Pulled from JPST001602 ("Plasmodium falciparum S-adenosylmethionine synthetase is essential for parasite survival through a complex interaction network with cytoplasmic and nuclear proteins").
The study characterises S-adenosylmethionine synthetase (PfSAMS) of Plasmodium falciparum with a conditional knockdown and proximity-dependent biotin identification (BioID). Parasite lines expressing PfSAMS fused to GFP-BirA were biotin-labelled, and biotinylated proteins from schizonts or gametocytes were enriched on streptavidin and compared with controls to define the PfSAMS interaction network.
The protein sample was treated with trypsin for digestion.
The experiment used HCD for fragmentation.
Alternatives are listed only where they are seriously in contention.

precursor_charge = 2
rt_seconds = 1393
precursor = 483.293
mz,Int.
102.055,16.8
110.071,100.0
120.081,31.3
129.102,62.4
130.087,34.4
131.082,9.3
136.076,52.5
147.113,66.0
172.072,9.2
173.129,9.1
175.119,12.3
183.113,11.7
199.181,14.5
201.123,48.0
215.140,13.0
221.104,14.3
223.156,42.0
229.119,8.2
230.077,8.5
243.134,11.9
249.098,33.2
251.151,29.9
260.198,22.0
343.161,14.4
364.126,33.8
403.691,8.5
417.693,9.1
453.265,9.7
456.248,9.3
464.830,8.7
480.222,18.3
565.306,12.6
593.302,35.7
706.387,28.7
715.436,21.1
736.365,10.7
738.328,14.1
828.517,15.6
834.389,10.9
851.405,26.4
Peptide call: HINDIIIK (firm, 99%)
Calculated mass: 964.5706 Da | Cleavages seen: 6 of 7 | Order not fixed by the main ion series: N3-D4
Fragment assignments: 110.071 (imm(H)); 129.102 (y1-H2O); 130.087 (y1-NH3); 147.113 (y1); 201.123 (internal DI-CO); 223.156 (a2); 229.119 (internal DI); 230.077 (internal ND); 251.151 (b2); 260.198 (y2); 343.161 (internal IND); 456.248 (internal INDI); 480.222 (b4); 593.302 (b5); 706.387 (b6); 715.436 (y6); 828.517 (y7)